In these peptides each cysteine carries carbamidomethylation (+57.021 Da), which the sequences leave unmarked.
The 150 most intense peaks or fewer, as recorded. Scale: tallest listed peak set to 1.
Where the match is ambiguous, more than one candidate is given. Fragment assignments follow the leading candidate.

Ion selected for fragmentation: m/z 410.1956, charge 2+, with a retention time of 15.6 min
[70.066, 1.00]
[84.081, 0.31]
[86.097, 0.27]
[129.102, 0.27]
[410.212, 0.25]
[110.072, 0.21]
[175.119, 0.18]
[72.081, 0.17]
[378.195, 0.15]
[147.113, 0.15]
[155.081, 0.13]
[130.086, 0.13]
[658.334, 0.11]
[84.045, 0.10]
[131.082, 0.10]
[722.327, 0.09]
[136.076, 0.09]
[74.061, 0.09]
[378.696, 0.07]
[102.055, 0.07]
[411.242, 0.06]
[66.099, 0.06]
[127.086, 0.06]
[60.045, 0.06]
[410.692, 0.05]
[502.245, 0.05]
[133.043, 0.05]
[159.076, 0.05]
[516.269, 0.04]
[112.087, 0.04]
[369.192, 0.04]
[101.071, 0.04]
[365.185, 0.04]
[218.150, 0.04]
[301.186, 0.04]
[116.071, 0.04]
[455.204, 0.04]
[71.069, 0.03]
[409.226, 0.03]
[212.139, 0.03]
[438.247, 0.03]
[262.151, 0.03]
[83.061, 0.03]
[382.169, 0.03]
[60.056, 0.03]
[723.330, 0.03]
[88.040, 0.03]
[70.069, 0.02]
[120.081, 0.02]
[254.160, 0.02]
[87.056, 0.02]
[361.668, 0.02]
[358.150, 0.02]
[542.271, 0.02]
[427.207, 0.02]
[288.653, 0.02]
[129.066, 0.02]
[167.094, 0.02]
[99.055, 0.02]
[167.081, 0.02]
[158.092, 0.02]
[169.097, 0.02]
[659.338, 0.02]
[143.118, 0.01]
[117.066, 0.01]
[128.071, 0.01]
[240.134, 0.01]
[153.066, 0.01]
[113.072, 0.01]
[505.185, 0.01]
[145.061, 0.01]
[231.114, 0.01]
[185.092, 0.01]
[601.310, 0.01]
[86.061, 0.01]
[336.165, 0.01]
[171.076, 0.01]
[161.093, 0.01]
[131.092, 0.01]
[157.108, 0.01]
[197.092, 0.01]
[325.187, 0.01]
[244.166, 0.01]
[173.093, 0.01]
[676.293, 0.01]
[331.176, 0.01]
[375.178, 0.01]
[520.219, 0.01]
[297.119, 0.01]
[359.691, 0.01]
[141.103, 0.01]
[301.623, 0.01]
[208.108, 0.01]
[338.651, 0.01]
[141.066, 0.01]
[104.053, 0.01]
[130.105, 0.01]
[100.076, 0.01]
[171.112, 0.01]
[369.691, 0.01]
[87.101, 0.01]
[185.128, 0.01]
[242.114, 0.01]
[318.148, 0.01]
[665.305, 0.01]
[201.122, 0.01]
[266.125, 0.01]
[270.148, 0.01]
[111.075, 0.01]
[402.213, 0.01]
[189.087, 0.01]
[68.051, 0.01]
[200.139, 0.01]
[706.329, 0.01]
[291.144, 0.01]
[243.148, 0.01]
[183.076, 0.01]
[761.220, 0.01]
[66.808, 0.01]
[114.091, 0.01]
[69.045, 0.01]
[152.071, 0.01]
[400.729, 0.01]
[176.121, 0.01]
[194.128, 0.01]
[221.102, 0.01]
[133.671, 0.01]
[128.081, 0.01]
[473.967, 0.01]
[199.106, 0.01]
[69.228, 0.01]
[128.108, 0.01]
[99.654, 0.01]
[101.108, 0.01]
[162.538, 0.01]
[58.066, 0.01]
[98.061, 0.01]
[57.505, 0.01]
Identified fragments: 147.113 y1 +K | 218.150 y2 +A | 365.185 y3 +M[+15.9949] | 502.245 y4 +H | 665.305 y5 +Y | 722.327 y6 +G | 361.668 y6(2+) | 155.081 b2 +PG | 318.148 b3 +Y | 455.204 b4 +H | 301.623 b5(2+) +M[+15.9949] | 129.102 y1-H2O | 130.086 y1-NH3 | 200.139 y2-H2O | 201.122 y2-NH3 | 301.186 y3-CH4SO | 438.247 y4-CH4SO | 601.310 y5-CH4SO | 658.334 y6-CH4SO | 127.086 a2 | 427.207 a4 | 378.195 precursor-CH4SO(2+) | 358.150 internal GYH | 505.185 internal GYHM[+15.9949] | 70.066 Imm-P | 84.081 Imm-K-NH3 | 101.108 Imm-K | 104.053 Imm-M | 110.072 Imm-H | 136.076 Imm-Y | 71.069 Imm-P isotope | 111.075 Imm-H isotope | 130.105 y1-H2O isotope | 378.696 precursor-CH4SO(2+) isotope | 659.338 y6-CH4SO isotope | 723.330 y6 isotope
Proposed peptide: PGYHM[+15.9949]AK (secure)
Modifications: oxidation on M5
Molecular formula: C36H54N10O10S
Mass error: +2.6 ppm
Intensity explained: 53%
Backbone bonds with an ion: 6 of 6
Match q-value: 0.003
Peptide ends: one end was not made by the enzyme
Order not fixed by the main ion series: none

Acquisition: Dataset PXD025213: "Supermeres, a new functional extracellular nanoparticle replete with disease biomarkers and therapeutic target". Organism: Homo sapiens. Protein cleavage by trypsin. Recorded with HCD fragmentation (instrument: Q Exactive Plus).